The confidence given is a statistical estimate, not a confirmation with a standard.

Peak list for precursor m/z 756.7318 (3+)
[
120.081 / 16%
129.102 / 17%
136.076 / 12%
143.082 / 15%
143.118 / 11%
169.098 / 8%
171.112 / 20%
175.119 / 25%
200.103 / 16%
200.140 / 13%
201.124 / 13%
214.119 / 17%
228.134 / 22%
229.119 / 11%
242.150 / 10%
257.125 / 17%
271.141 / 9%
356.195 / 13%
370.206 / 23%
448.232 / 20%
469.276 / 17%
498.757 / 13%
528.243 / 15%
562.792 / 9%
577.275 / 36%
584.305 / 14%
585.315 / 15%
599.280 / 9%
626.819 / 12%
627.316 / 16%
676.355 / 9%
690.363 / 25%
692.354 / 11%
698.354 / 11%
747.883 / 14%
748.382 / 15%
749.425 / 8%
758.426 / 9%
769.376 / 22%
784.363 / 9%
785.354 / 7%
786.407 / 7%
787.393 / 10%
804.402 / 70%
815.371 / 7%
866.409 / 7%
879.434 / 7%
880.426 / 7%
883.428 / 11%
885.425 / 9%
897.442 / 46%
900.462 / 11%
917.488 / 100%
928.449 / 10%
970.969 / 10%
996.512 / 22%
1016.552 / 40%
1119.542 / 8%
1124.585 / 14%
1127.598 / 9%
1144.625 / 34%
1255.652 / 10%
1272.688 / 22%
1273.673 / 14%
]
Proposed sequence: VAAQVDGGAQVQQVLNIEC[+57.0215]LR (prob. 0.99)
PTMs: carbamidomethylation on C19
Molecular formula: C95H162N30O32S
Error: +1.9 ppm
Backbone bonds with an ion: 17 of 20
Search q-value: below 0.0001
Source protein: AP-2 complex subunit alpha-1 (AP2A1, O95782)
Position in protein: 812-832
Organism: Homo sapiens
Precursor neutral mass: 2267.174 Da
Residues the ladder does not order: V1-A2, C19-L20
Fragment annotation:
| m/z | ion |
|---|---|
| 917.488 | y7 |
| 804.402 | y6 |
| 897.442 | b10 |
| 1016.552 | y8 |
| 577.275 | y4 |
| 1144.625 | y9 |
| 690.363 | y5 |
| 175.119 | y1 |
| 370.206 | b4 |
| 228.134 | int. QV |
| 769.376 | b9 |
| 996.512 | b11 |
| 1272.688 | y10 |
| 171.112 | b2 |
| 448.232 | y3 |
| 257.125 | int. QQ |
| 469.276 | b5 |
| 200.103 | int. AQ |
| 143.082 | int. AA |
| 1124.585 | b12 |
| 584.305 | b6 |
| 356.195 | int. QVQ |
| 200.140 | int. QV-CO |
| 698.354 | b8 |
| 143.118 | a2 |
| 900.462 | y16++ |
| 1255.652 | y10-NH3 |
| 242.150 | b3 |
| 271.141 | int. AAQ |
| 1127.598 | y9-NH3 |
| 786.407 | y6-H2O |
| 879.434 | b10-H2O |
| 880.426 | b10-NH3 |

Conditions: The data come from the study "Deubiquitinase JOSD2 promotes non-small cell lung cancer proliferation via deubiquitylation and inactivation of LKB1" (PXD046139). Sample origin: Homo sapiens. Conditions of this sample: material: cell lysate affinity pull-down. Proteins were proteolysed with trypsin. Mass spectrometer: Q Exactive Plus. Fragmentation method: HCD.